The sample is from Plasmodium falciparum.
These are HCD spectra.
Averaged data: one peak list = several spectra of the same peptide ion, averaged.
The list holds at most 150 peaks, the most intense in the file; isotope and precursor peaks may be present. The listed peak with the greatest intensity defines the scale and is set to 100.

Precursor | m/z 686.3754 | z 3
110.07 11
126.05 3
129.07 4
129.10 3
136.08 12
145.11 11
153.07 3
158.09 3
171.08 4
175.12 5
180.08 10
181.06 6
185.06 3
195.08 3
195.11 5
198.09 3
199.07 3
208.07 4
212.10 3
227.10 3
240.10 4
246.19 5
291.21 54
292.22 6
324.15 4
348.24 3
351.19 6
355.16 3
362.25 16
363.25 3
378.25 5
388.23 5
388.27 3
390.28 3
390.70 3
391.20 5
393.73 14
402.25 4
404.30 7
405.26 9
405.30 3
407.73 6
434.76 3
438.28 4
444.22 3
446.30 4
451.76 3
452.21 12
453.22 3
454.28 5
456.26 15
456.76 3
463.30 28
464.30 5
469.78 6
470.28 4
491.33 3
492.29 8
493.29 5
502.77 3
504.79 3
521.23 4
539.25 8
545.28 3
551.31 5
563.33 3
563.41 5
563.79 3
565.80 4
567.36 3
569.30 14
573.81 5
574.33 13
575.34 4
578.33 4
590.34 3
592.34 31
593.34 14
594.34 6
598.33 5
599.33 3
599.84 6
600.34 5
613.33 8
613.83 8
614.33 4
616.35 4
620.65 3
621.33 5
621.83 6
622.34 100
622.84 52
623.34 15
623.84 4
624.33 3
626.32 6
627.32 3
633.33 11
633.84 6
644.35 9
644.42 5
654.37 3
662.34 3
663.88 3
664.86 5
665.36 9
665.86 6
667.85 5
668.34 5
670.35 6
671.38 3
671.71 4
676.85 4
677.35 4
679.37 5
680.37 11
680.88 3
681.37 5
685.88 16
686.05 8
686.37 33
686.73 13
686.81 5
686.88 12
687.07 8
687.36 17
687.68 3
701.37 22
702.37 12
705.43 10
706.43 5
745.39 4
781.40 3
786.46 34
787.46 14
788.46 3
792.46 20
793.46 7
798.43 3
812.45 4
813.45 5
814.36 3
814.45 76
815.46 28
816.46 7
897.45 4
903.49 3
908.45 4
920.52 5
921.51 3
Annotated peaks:
291.21	y1 +K(itraq4)
362.25	y2 +A
463.30	y3 +T
592.34	y4 +E
705.43	y5 +L
792.46	y6 +S
920.52	y7 +Q
573.81	y9++ +PE
622.34	y10++ +P
545.28	b3 +(itraq4)-DRE
644.35	b4 +V
701.37	b5 +G
351.19	b5++
814.45	b6 +I
407.73	b6++
456.26	b7++ +P
504.79	b8++ +P
569.30	b9++ +E
633.33	b10++ +Q
676.85	b11++ +S
574.33	y4-H2O
903.49	y7-NH3
451.76	y7-H2O++
613.33	y10-H2O++
613.83	y10-NH3++
624.33	b10-H2O++
667.85	b11-H2O++
668.34	b11-NH3++
616.35	a4
786.46	a6
680.37	precursor-H2O+++
686.37	precursor+++
195.11	PP internal
227.10	PE internal
324.15	PPE internal
355.16	PEQ internal
452.21	PPEQ internal
539.25	PPEQS internal
145.11	intact tag
292.22	y1 isotope
363.25	y2 isotope
453.22	PPEQ internal isotope
456.76	b7++ isotope
464.30	y3 isotope
575.34	y4-H2O isotope
593.34	y4 isotope
594.34	y4 2nd isotope
614.33	y10-NH3++ isotope
622.84	y10++ isotope
623.34	y10++ 2nd isotope
623.84	y10++ 3rd isotope
633.84	b10++ isotope
677.35	b11++ isotope
702.37	b5 isotope
706.43	y5 isotope
787.46	a6 isotope
788.46	a6 2nd isotope
793.46	y6 isotope
815.46	b6 isotope
816.46	b6 2nd isotope
921.51	y7 isotope
Rank 1: (itraq4)-DREVGIPPEQSLETAK(itraq4) (99%)
PTMs: an iTRAQ 4-plex tag on the N-terminus and an iTRAQ 4-plex tag on K16 | Intensity explained: 65%